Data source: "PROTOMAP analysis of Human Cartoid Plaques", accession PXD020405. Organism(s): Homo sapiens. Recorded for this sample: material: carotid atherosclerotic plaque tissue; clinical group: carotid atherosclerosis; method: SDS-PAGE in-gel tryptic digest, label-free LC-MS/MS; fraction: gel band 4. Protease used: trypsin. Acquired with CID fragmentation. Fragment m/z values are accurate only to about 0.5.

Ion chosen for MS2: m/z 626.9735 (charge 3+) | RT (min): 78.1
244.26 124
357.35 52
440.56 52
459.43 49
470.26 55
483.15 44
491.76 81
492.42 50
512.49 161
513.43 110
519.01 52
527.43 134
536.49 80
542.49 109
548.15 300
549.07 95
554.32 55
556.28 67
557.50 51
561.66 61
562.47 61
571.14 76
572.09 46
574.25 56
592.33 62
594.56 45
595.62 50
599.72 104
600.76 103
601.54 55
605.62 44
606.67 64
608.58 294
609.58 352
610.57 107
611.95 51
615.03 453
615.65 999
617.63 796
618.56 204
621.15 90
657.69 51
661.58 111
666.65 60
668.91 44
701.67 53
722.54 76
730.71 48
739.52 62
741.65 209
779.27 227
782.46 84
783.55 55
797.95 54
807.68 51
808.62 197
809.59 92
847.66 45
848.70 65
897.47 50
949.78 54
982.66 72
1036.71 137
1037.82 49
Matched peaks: 491.76 [y8++], 527.43 [b9-H2O++], 536.49 [b9++], 542.49 [y9++], 548.15 [y5+], 549.07 [y5+ isotope], 571.14 [y10++], 609.58 [b10++], 661.58 [y6+], 666.65 [b11++], 668.91 [y12++], 730.71 [b12++], 739.52 [b6+], 808.62 [y7+], 809.59 [y7+ isotope], 897.47 [b8+], 982.66 [y8+]
Suggested sequence: QEREPVGTC[+71.0371]FLQDGTK
Conf.: strong, 90%
Other possibilities: -
PTMs: propionamide on C9; Molecular formula: C79H127N23O28S; Precursor error: +2.4 ppm; Backbone bonds with an ion: 8 of 15; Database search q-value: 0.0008; Organism: Homo sapiens; Precursor neutral mass: 1877.899 Da